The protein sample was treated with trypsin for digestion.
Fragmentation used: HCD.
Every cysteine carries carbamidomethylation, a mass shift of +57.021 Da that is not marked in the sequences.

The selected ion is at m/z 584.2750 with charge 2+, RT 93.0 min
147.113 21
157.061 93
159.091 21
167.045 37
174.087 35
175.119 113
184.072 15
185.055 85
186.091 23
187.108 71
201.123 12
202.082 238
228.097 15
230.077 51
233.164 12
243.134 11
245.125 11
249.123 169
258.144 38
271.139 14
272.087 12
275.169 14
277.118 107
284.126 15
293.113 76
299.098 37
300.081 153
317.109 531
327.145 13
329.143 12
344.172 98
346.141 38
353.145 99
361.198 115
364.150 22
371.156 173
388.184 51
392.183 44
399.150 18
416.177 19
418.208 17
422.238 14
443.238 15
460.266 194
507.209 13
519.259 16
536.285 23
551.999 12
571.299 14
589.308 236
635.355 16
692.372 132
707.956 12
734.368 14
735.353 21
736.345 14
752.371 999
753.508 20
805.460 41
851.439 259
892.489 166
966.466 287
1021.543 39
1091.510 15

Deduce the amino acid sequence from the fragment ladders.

The precursor sits at m/z 584.2750 with charge 2+, so the neutral mass is 1166.535 Da.

y ions: C-terminus first, starting mass water plus a proton (19.018):
y1 175.119: +156.101 = R
y2 361.198: +186.079 = W
y3 460.266: +99.068 = V
y4 589.308: +129.042 = E
y5 752.371: +163.063 = Y
y6 851.439: +99.068 = V
y7 966.466: +115.027 = D
Remainder from the last y ion to MH+: 201.08 = perhaps N + S (order unknown)

Start at 1.007 (a proton) and follow the b series from the N-terminus:
b2 202.082: +201.075 = perhaps N + S (order unknown)
b3 317.109: +115.027 = D
b4 416.177: +99.068 = V

So far the sequence reads {201.075}DVYEVWR, with masses in place of the unread parts.

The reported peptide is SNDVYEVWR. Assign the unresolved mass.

201.075: SN, 201.075 by calculation
Its calculated mass is 1166.536 Da, and the precursor gives 1166.535.

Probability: 99%
Identified fragments: 175.119 [y1]; 361.198 [y2]; 460.266 [y3]; 589.308 [y4]; 752.371 [y5]; 851.439 [y6]; 966.466 [y7]; 202.082 [b2]; 317.109 [b3]; 416.177 [b4]; 344.172 [y2-NH3]; 443.238 [y3-NH3]; 571.299 [y4-H2O]; 734.368 [y5-H2O]; 184.072 [b2-H2O]; 185.055 [b2-NH3]; 299.098 [b3-H2O]; 300.081 [b3-NH3]; 399.150 [b4-NH3]; 174.087 [a2]; 388.184 [a4]; 230.077 [ND internal]; 293.113 [YE internal]; 329.143 [NDV internal]; 392.183 [VYE internal]; 507.209 [DVYE internal]; 159.091 [immonium W]